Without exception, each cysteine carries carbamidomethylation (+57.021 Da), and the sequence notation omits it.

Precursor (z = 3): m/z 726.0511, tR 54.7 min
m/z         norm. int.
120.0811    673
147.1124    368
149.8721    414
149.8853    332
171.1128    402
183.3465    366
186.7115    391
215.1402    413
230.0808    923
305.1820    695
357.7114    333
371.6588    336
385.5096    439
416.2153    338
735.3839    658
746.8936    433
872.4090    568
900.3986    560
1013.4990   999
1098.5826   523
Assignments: y1 (147.1124); b2 (171.1128); y3 (305.1820); y4-H2O (416.2153); y7 (735.3839); a8 (872.4090); b8 (900.3986); b9 (1013.4990)
Match: GLEAERDELLTTLTSLEGTK 90%
Modifications: none; Molecular formula: C92H158N24O36; Precursor error: +2.0 ppm; Bonds covered: 6 of 19; Protein match: Caspase recruitment domain-containing protein 10 (CARD10, Q9BWT7); Location: 425-444; Protein's organism: Homo sapiens

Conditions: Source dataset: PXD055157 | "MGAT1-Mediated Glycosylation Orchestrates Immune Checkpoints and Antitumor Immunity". Organism: Homo sapiens. Sample details: strain: MDA-MB-468; material: cell lysate; extract: anti-Flag immunopurification, on-bead digest. The digest was prepared with trypsin. How were the spectra acquired? On Q Exactive Plus, using HCD.